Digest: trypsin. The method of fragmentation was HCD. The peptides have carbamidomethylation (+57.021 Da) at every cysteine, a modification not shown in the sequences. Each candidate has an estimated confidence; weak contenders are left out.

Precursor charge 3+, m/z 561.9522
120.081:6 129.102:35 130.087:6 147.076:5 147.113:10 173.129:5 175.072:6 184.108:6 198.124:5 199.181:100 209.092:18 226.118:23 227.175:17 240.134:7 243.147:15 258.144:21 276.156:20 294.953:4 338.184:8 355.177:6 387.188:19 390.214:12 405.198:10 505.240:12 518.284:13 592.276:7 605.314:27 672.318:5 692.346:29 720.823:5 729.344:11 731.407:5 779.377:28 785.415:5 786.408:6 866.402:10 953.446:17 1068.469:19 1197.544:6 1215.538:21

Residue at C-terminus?
Lysine, written K.

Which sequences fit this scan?
LINKFN[+0.9840]SSSSSLEEK
Reliability: very high

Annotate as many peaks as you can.
mz,ion
199.181,a2
129.102,y1-H2O
692.346,y6
779.377,y7
605.314,y5
258.144,y2-H2O
1215.538,y11
276.156,y2
1068.469,y10
387.188,y3-H2O
227.175,b2
953.446,y9
243.147,int. NK
518.284,y4
390.214,int. NKF
505.240,int. NKFN[+0.9840]
729.344,y13^2+
866.402,y8
147.113,y1
405.198,y3
120.081,imm F
130.087,y1-NH3
175.072,int. SS
731.407,b6
672.318,y12^2+
147.076,int. SS-CO
720.823,y13-NH3^2+

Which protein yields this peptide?
Nucleotide exchange factor SIL1 (SIL1, Q9H173), residues 188 to 202.

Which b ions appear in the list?
b2 and b6.

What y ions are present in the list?
y1, y2, y3, y4, y5, y6, y7, y8, y9, y10, y11, y12 and y13.